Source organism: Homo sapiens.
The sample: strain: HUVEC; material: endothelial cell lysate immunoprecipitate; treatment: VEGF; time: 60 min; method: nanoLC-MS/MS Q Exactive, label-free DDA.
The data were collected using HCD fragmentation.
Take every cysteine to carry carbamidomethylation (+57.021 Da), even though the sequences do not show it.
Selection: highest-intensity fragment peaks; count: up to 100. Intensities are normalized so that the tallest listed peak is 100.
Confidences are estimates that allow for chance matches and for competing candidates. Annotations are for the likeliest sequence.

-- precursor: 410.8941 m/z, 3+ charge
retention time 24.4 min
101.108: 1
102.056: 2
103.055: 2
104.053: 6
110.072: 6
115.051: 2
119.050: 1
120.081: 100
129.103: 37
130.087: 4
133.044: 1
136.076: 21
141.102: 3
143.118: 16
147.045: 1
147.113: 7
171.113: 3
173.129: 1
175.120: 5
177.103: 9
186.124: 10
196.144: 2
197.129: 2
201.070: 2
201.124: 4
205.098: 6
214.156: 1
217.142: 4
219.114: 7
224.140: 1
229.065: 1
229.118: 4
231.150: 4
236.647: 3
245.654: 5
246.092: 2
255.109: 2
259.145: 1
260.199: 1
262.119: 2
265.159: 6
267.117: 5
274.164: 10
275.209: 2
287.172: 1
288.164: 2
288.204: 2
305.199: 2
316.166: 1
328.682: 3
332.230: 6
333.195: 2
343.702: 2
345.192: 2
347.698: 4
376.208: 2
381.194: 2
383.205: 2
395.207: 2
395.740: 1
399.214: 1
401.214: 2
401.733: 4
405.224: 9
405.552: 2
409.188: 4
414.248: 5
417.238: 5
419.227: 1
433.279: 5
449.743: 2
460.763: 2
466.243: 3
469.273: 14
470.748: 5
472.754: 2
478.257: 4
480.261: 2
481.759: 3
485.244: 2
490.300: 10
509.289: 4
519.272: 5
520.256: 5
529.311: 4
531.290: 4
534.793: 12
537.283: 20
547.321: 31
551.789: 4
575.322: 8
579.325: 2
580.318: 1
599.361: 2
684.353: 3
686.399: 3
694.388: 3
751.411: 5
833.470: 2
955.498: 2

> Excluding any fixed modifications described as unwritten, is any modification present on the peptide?
No.

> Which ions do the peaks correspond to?
147.11: y1 +K, 275.21: y2 +K, 332.23: y3 +G, 433.28: y4 +T, 217.14: y4++, 490.30: y5 +G, 245.65: y5++, 547.32: y6 +G, 274.16: y6++, 694.39: y7 +F, 347.70: y7++, 751.41: y8 +G, 376.21: y8++, 449.74: y9++ +F, 955.50: y10 +G, 478.26: y10++, 551.79: y11++ +F, 333.20: b3 +KFG, 480.26: b4 +F, 537.28: b5 +G, 684.35: b6 +F, 129.10: y1-H2O, 130.09: y1-NH3, 236.65: y5-H2O++, 529.31: y6-H2O, 265.16: y6-H2O++, 259.15: b2-NH3, 316.17: b3-NH3, 519.27: b5-H2O, 520.26: b5-NH3, 101.11: a1, 305.20: a3, 509.29: a5, 115.05: int(GG), 177.10: int(FG-CO), 186.12: int(GK), 205.10: int(FG), 262.12: int(GFG), 287.17: int(TGK), 409.19: int(FGFG), 120.08: F immonium

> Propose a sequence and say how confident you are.
KFGFGFGGTGKK - 99%

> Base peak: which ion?
For m/z 120.081, the assignment is F immonium: the immonium ion of phenylalanine.